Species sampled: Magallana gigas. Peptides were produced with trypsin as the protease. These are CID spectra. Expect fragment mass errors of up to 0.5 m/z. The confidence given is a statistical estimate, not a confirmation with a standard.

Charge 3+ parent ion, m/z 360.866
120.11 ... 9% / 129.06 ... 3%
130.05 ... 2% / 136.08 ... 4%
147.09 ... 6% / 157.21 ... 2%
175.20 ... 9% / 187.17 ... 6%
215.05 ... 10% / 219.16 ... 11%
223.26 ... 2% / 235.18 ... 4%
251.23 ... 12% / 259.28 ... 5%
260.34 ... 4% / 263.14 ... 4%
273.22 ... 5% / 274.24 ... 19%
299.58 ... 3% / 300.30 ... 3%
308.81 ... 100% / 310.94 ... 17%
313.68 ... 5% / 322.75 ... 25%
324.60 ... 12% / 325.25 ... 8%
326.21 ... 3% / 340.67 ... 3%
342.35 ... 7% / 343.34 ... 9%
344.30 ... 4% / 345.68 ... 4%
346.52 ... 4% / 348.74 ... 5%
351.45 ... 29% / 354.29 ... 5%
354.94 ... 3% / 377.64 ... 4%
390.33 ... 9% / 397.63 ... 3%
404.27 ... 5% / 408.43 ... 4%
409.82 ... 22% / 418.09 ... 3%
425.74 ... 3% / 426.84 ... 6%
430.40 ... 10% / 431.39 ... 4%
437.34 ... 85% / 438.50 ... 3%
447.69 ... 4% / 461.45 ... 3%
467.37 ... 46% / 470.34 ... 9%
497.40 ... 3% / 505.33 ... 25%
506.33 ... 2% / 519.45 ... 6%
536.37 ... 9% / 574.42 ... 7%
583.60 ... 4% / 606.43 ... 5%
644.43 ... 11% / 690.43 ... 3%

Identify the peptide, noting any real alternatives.
1. FDKGPVYVR: almost certain

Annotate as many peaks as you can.
immonium F (120.11), immonium Y (136.08), y1-H2O (157.21), y1 (175.20), y3++ (219.16), a2 (235.18), b2 (263.14), y2 (274.24), b6++ (322.75), b7++ (404.27), y7++ (409.82), y3 (437.34), y3 isotope (438.50), y8++ (467.37), y4 (536.37), b6 (644.43), y6 (690.43)